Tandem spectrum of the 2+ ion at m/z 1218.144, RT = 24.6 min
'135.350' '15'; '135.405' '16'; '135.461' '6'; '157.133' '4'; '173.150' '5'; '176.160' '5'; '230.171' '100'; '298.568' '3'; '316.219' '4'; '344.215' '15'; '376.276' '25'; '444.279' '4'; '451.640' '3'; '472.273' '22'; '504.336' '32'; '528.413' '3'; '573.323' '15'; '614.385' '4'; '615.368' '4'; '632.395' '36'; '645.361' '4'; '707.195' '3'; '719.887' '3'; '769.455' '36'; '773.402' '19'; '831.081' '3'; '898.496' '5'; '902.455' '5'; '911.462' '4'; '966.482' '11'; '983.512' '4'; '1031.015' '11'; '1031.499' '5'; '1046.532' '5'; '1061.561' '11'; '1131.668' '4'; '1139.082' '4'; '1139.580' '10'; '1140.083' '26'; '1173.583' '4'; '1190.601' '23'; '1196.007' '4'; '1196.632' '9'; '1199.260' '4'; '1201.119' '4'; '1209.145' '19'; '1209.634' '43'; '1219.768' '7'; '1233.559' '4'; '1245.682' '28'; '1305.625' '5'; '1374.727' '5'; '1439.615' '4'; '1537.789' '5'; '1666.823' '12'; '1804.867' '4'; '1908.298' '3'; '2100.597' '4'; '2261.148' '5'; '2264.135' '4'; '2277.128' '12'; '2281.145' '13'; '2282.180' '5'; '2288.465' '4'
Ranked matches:
- (tmt)-NQTAEK(tmt)DEYEHQQK(tmt) (prob. 99%)
Chemical formula: C96[13C]12H170N25[15N]3O35
Monoisotopic mass: 2434.2697 Da
Share of listed intensity explained: 68%
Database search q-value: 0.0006
Protein: Heat shock protein 8 (HSPA8, I3JAU8)
Fragment ions:
376.276 → y1
504.336 → y2
632.395 → y3
769.455 → y4
898.496 → y5
1061.561 → y6
1190.601 → y7
1305.625 → y8
1046.532 → y13 2+
344.215 → b1
472.273 → b2
573.323 → b3
773.402 → b5
1245.682 → b7
1374.727 → b8
1537.789 → b9
1666.823 → b10
902.455 → b11 2+
966.482 → b12 2+
614.385 → y3-H2O
615.368 → y3-NH3
1173.583 → y7-NH3
316.219 → a1
444.279 → a2
1209.145 → p-H2O 2+
1209.634 → p-NH3 2+
230.171 → whole tag

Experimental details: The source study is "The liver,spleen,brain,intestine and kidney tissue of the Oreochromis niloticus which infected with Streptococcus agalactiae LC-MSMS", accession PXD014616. The origin of the sample is Oreochromis niloticus niloticus. Proteolytic enzyme: trypsin. Fragmentation: HCD; instrument: Q Exactive.